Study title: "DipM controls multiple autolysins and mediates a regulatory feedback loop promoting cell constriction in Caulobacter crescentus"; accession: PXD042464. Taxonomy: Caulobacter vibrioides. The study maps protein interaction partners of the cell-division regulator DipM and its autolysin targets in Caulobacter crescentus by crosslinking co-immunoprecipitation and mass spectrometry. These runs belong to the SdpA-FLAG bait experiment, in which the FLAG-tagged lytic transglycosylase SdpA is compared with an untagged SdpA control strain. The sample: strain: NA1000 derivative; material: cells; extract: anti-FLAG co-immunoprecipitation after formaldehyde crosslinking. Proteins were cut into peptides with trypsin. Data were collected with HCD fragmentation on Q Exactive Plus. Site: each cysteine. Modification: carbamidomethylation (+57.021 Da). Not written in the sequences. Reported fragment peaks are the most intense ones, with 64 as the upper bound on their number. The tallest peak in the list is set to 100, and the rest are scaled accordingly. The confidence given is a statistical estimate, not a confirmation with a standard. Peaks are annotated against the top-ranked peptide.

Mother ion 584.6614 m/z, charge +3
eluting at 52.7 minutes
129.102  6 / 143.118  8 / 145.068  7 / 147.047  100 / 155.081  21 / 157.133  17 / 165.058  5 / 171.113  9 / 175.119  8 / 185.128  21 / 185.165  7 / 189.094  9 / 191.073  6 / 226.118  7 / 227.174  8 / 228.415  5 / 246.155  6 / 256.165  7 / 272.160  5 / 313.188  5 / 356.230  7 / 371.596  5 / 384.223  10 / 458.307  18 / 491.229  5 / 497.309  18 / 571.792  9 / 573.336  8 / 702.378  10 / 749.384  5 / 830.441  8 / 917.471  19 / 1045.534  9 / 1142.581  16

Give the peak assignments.
- 175.119: y1 +R
- 246.155: y2 +A
- 458.307: y4 +VL
- 573.336: y5 +D
- 702.378: y6 +E
- 830.441: y8 +GA
- 917.471: y9 +S
- 1045.534: y11 +GA
- 1142.581: y12 +P
- 571.792: y12++
- 185.128: b2 +LA
- 256.165: b3 +A
- 384.223: b5 +AG
- 497.309: b6 +I
- 157.133: a2
- 356.230: a5
- 143.118: internal GI-CO
- 155.081: internal PG
- 171.113: internal GI
- 226.118: internal PGA
- 227.174: internal IL
- 313.188: internal AAGI

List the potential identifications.
LAAAGILPGASGAEDVLAR [confident, 99%]

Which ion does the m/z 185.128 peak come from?
The peak at m/z 185.128 is b2: the first 2 residues (LA), charge 1+.

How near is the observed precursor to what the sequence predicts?
Expected m/z 584.6599; deviation +2.6 ppm.

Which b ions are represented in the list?
b2, b3, b5 and b6.